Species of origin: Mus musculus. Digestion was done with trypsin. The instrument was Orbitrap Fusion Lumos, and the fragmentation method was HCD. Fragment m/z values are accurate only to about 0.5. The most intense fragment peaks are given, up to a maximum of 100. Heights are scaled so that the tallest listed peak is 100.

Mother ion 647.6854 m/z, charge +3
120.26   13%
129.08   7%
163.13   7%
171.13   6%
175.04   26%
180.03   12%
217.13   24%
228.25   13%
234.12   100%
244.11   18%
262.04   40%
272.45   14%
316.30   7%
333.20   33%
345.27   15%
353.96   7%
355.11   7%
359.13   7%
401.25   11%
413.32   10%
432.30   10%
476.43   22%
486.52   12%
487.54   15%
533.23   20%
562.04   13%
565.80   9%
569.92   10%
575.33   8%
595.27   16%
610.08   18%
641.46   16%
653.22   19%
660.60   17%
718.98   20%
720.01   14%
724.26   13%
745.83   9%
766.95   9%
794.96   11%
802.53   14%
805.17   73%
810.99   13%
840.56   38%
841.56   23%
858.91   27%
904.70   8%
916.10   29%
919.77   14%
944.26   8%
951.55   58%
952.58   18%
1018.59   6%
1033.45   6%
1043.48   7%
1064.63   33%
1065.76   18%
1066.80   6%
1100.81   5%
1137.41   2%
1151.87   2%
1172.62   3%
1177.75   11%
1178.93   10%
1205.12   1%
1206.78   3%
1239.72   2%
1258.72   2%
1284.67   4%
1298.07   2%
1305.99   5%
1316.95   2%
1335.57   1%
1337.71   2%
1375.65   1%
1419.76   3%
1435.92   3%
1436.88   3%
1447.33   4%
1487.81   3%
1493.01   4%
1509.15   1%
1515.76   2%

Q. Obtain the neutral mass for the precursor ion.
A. Take the m/z, subtract 1.00728, multiply what remains by 3, and you get 1940.034 Da.

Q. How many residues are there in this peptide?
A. 18 residues in total.

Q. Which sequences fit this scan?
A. NFATAMQILGGLEHLAVR, firm

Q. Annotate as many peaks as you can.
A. 234.12: a2, 805.17: y15^2, 951.55: y9, 262.04: b2, 840.56: y16^2, 1064.63: y10, 333.20: b3, 175.04: y1, 476.43: y9^2, 718.98: y13^2, 533.23: y10^2, 653.22: y12^2, 952.58: y9 iso1, 244.11: b2-18, 1065.76: y10 iso1, 595.27: y5, 345.27: y3, 1177.75: y11, 1178.93: y11 iso1, 1419.76: y13-17

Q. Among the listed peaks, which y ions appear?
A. y1, y3, y5, y9, y10, y11, y12, y13, y15 and y16.